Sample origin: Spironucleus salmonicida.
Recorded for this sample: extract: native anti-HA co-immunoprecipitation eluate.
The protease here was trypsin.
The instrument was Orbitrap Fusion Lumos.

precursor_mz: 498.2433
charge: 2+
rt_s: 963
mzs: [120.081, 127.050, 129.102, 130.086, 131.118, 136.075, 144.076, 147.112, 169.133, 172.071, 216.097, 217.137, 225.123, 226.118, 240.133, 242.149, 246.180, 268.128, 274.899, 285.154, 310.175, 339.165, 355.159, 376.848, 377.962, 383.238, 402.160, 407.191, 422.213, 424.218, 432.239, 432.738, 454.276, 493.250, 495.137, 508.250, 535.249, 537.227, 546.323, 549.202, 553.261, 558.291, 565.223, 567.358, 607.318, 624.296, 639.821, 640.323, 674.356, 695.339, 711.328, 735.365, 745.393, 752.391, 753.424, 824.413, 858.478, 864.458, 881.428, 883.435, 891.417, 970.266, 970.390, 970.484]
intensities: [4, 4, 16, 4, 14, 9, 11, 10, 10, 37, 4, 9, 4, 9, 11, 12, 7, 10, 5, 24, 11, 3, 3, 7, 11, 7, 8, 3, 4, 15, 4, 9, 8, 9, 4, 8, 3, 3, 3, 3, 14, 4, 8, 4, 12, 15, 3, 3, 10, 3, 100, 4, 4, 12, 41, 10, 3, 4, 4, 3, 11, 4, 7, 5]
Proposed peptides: {"NGISAENYK": "99%"}
Modifications: none
Theoretical neutral mass: 994.4720 Da
Precursor mass error: +0.1 ppm
Bond coverage: 8 of 8
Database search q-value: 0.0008
Precursor neutral mass: 994.472 Da
Order taken from the database: none
Explained peaks: 711.328 is y6, 172.071 is b2, 285.154 is b3, 129.102 is y1-H2O, 624.296 is y5, 424.218 is y3, 553.261 is y4, 144.076 is a2, 310.175 is y2, 268.128 is b3-NH3, 824.413 is y7, 147.112 is y1, 136.075 is imm. Y, 402.160 is int(SAEN), 130.086 is y1-NH3, 881.428 is y8, 407.191 is y3-NH3, 535.249 is y4-H2O, 355.159 is b4-NH3